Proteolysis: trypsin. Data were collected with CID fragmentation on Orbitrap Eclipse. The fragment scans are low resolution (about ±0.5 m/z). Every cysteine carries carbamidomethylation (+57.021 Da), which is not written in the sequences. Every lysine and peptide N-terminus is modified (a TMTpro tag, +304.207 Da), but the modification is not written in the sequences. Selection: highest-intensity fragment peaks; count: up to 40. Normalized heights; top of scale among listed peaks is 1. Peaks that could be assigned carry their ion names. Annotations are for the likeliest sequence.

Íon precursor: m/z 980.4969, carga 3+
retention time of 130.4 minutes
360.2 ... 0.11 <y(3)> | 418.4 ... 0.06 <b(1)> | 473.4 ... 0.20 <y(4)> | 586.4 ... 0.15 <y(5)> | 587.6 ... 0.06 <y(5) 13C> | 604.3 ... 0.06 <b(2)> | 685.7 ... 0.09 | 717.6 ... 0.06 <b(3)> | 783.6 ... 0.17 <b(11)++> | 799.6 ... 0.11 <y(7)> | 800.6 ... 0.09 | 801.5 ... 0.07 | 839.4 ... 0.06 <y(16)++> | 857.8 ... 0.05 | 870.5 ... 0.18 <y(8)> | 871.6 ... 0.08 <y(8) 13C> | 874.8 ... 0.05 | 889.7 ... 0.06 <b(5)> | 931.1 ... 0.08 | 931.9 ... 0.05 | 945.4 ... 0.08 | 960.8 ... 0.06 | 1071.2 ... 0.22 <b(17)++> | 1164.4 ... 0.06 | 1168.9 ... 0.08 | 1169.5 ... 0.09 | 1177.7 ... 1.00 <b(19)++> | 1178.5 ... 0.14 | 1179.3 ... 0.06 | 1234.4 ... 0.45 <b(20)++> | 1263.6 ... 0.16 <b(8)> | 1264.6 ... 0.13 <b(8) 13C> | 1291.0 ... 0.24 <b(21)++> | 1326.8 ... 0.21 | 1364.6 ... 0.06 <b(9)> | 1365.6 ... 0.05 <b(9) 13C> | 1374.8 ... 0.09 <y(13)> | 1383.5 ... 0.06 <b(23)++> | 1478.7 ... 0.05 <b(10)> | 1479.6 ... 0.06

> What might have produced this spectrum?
{"LWLGDCDVTNSGCSSLANVLLANR": "99%"}